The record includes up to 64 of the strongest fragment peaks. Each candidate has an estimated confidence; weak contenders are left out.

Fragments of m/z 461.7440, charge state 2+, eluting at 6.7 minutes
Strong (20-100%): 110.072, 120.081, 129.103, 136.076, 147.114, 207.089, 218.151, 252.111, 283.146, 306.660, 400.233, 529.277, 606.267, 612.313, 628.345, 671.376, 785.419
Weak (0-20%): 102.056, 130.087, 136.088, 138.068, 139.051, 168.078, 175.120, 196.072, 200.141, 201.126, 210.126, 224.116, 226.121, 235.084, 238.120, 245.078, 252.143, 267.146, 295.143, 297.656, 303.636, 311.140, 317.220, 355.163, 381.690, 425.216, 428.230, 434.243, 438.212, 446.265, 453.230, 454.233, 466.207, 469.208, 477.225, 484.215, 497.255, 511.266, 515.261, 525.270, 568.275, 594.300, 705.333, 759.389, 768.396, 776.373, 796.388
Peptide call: HNPQEVAK
Estimated confidence: confident, 99%
PTMs: none
Monoisotopic mass: 921.4668 Da
Precursor error: +7.2 ppm
Matched intensity: 50%
Bond coverage: 6 of 7
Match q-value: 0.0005
From protein: Ketoisovalerate oxidoreductase subunit VorA (DEACI_2535, A0A8S0XY86)
Position in protein: 179-186
Taxon: Acididesulfobacillus acetoxydans
Order not shown by the fragments: P3-Q4
Peak labels: 102.056 (immonium E), 110.072 (immonium H), 129.103 (y1-H2O), 130.087 (y1-NH3), 147.114 (y1), 200.141 (y2-H2O), 201.126 (y2-NH3), 218.151 (y2), 224.116 (a2), 226.121 (internal PQ), 235.084 (b2-NH3), 252.111 (b2), 303.636 (b5(2+)), 317.220 (y3), 355.163 (internal PQE), 446.265 (y4), 453.230 (p-NH3(2+)), 454.233 (internal PQEV), 469.208 (internal NPQE), 477.225 (b4), 525.270 (internal PQEVA), 606.267 (b5), 671.376 (y6), 705.333 (b6), 768.396 (y7-NH3), 776.373 (b7), 785.419 (y7)

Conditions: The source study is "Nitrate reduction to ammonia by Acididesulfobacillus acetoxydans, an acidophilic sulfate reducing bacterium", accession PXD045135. Derived from Acididesulfobacillus acetoxydans. Sample conditions: strain: DSM 29876; material: cells; medium: anoxic basal medium with glycerol and yeast extract; time: mid-exponential phase; treatment: nitrate as electron acceptor (20 mM nitrate). Digestion: trypsin. Spectra from Orbitrap Exploris 480, fragmentation method HCD.